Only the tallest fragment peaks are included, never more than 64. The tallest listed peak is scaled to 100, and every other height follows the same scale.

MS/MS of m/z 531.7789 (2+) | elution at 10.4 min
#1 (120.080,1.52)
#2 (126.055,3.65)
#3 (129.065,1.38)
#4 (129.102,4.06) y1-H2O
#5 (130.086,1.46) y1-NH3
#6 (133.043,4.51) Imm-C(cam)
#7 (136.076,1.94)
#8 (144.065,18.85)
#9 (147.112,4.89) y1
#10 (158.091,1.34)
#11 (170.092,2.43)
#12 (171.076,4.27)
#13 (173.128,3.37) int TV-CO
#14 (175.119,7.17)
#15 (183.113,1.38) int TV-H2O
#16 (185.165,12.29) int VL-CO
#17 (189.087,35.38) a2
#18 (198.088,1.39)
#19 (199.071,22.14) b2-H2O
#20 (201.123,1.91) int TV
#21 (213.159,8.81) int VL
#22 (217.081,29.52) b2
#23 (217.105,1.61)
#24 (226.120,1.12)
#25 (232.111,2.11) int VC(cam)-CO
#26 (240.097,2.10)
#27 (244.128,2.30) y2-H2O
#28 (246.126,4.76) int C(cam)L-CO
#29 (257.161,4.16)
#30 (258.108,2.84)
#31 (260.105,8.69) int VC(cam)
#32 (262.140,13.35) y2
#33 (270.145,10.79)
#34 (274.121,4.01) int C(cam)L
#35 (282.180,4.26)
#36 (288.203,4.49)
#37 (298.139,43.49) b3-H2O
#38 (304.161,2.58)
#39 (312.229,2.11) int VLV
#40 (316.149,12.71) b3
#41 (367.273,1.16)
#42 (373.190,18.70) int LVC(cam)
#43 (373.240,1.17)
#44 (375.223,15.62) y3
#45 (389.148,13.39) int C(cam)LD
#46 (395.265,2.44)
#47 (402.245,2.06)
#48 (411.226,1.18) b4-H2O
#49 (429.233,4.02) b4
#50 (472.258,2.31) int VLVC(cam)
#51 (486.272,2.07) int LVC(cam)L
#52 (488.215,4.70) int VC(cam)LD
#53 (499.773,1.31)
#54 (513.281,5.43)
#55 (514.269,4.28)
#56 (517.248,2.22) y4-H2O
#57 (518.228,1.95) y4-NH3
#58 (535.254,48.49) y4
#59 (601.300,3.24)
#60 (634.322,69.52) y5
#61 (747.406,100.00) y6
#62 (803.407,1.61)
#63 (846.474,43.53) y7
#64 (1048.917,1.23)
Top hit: DTVLVC(cam)LDK (prob. 0.99)
Modifications: carbamidomethylation on C6
Molecular formula: C45H79N11O16S
Monoisotopic mass: 1061.5427 Da
Precursor error: +0.5 ppm
Share of listed intensity explained: 84%
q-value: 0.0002
Observed mass: 1061.543 Da
Order not fixed by the main ion series: D1-T2

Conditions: Digest: trypsin. The instrument used was Orbitrap Fusion Lumos.